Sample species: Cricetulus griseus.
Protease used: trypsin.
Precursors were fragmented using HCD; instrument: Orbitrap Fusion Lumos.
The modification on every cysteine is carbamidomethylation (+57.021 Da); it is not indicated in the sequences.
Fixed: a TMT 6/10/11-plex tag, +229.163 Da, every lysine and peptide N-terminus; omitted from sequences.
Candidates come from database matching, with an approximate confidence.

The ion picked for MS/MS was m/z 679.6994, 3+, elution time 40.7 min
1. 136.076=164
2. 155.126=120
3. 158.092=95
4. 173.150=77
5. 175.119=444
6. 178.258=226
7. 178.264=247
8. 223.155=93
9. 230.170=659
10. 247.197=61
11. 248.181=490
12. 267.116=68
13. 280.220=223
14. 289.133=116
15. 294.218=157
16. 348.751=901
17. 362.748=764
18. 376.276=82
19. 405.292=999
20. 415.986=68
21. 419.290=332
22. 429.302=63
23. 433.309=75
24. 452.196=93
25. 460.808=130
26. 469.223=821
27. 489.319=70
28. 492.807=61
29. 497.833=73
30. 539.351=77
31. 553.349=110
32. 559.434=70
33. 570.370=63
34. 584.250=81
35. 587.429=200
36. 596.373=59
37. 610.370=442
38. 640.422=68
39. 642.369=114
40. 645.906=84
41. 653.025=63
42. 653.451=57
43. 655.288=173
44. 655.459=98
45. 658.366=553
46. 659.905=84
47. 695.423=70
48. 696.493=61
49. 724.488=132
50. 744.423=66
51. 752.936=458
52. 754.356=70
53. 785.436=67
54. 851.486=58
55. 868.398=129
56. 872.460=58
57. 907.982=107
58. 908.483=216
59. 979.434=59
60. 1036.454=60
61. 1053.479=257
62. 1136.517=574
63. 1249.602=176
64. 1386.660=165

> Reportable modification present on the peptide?
Yes, as follows: oxidation on M4.

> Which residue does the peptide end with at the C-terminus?
R = arginine.

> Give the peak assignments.
175.119,y1
469.223,y3
584.250,y4
655.288,y5
754.356,y6
868.398,y7
1053.479,y9
587.429,b1
294.218,b1^2+
724.488,b2
362.748,b2^2+
419.290,b3^2+
492.807,b4^2+
642.369,b7^2+
158.092,y1-NH3
289.133,y2-NH3
452.196,y3-NH3
979.434,y8-NH3
1036.454,y9-NH3
1136.517,y10-CH4SO
1249.602,y11-CH4SO
1386.660,y12-CH4SO
559.434,a1
696.493,a2
658.366,precursor-CH4SO^3+
136.076,imm. Y
230.170,whole tag

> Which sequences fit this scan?
KHIM(+15.99)GQNVADYMR
Posterior probability: 99%

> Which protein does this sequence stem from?
Large ribosomal subunit protein uL18 (Rpl5, A0A3L7HAC5), residues 197 to 209; number of other genes with the same peptide: 1.

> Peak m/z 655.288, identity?
You are looking at y5 at m/z 655.288, which corresponds to the last 5 residues (ADYMR), charge 1+.